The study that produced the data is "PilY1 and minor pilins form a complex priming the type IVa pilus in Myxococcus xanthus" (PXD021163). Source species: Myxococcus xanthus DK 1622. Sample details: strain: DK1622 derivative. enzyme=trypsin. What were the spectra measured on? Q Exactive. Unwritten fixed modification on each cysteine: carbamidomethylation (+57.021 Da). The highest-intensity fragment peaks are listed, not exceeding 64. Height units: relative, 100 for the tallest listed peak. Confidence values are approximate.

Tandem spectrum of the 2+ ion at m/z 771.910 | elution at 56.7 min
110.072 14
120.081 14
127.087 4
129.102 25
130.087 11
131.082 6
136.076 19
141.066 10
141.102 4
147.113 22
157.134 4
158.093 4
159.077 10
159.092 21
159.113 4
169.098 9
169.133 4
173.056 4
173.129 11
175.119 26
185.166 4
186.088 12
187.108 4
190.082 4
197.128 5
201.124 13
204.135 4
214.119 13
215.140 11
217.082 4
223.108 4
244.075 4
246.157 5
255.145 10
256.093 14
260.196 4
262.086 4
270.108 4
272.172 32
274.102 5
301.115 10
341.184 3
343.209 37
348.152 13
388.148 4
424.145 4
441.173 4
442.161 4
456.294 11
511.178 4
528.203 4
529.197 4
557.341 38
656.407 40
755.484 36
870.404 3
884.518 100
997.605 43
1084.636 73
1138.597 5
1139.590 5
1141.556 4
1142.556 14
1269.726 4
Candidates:
- GTDGQSIEVVTLAPR (99%)
Mods: none; Share of listed intensity explained: 70%; Bond coverage: 12 of 14; Organism: Myxococcus xanthus; Observed mass: 1541.805 Da; Residues whose order the peaks leave open: G1-T2, G4-Q5
Labelled peaks:
m/z 175.119: y1
m/z 272.172: y2
m/z 343.209: y3
m/z 456.294: y4
m/z 557.341: y5
m/z 656.407: y6
m/z 755.484: y7
m/z 884.518: y8
m/z 997.605: y9
m/z 1084.636: y10
m/z 1269.726: y12
m/z 159.077: b2
m/z 274.102: b3
m/z 158.093: y1-NH3
m/z 255.145: y2-NH3
m/z 141.066: b2-H2O
m/z 256.093: b3-H2O
m/z 441.173: b5-H2O
m/z 442.161: b5-NH3
m/z 528.203: b6-H2O
m/z 131.082: a2
m/z 141.102: internal AP-CO
m/z 169.098: internal AP
m/z 173.056: internal DG
m/z 173.129: internal SI-CO
m/z 186.088: internal GQ
m/z 197.128: internal TL-H2O
m/z 201.124: internal SI
m/z 215.140: internal TL
m/z 217.082: internal TD
m/z 301.115: internal DGQ
m/z 388.148: internal DGQS